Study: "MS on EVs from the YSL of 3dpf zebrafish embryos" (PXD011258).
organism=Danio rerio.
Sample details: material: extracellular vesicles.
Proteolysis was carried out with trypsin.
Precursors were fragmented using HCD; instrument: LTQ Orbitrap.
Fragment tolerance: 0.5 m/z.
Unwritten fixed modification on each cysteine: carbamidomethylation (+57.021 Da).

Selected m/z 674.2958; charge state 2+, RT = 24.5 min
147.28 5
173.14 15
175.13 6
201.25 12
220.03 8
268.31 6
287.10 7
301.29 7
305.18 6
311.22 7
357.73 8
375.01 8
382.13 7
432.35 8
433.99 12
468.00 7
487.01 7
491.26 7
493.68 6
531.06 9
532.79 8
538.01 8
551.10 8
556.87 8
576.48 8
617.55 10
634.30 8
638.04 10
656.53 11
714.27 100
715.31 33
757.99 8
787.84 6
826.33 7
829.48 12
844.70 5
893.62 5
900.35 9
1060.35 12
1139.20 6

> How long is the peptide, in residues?
A total of 12 residues.

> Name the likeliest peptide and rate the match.
SLSCADPPESER [confident, 99%]

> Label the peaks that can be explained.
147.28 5 ?
173.14 15 a_2+
175.13 6 y_1+
201.25 12 b_2+
220.03 8 ?
268.31 6 ?
287.10 7 y_2-NH3+
301.29 7 ?
305.18 6 ?
311.22 7 ?
357.73 8 y_6++
375.01 8 ?
382.13 7 ?
432.35 8 ?
433.99 12 ?
468.00 7 ?
487.01 7 ?
491.26 7 a_5+
493.68 6 ?
531.06 9 y_9++
532.79 8 ?
538.01 8 ?
551.10 8 ?
556.87 8 ?
576.48 8 ?
617.55 10 y_5+
634.30 8 b_6+
638.04 10 ?
656.53 11 ?
714.27 100 y_6+
715.31 33 y_6+ isotope
757.99 8 ?
787.84 6 ?
826.33 7 ?
829.48 12 y_7+
844.70 5 ?
893.62 5 ?
900.35 9 y_8+
1060.35 12 y_9+
1139.20 6 ?

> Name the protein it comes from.
VPS35 endosomal protein-sorting factor-like (vps35l, A4VCH4), residues 471 to 482.

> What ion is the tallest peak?
At m/z 714.27: y_6+, corresponding to the last 6 residues (PPESER), charge 1+.

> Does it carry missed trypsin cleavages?
Zero.